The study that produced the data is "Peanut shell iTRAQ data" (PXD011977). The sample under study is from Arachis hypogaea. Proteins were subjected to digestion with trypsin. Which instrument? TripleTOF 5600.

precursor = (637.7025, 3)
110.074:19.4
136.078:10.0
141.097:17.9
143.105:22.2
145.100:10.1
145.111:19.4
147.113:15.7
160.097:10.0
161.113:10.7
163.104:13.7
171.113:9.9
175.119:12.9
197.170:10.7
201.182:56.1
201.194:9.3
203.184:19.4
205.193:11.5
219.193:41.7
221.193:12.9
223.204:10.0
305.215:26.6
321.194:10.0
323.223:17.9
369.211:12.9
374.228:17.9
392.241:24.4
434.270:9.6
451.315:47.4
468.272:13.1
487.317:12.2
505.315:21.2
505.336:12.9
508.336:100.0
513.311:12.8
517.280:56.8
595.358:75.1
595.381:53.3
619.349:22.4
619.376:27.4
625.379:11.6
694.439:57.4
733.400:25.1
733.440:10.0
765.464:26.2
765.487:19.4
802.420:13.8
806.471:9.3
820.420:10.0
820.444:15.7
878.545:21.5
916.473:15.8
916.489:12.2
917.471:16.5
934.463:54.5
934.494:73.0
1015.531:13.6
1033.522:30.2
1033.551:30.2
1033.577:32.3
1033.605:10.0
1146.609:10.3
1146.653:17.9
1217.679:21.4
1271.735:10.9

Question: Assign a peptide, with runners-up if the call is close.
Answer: (itraq8)-SINNSNVLAVSGK(itraq8)
Confidence: secure, 99%
Other contenders: none in contention

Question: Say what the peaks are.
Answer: 171.113 = int AV, 392.241 = b1, 451.315 = y1, 487.317 = b2-H2O, 505.336 = b2, 508.336 = y2, 595.381 = y3, 619.376 = b3, 694.439 = y4, 733.400 = b4, 765.487 = y5, 820.444 = b5, 878.545 = y6, 916.473 = b6-H2O, 917.471 = b6-NH3, 934.494 = b6, 1015.531 = b7-H2O, 1033.551 = b7, 1146.653 = b8, 1217.679 = b9

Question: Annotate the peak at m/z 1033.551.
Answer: For m/z 1033.551, the assignment is b7: the first 7 residues (SINNSNV), charge 1+.

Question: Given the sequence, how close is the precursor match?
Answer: From the calculated m/z, 637.7088, an error of -9.9 ppm follows.

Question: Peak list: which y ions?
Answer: y1, y2, y3, y4, y5 and y6.

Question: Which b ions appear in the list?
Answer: b1, b2, b3, b4, b5, b6, b7, b8 and b9.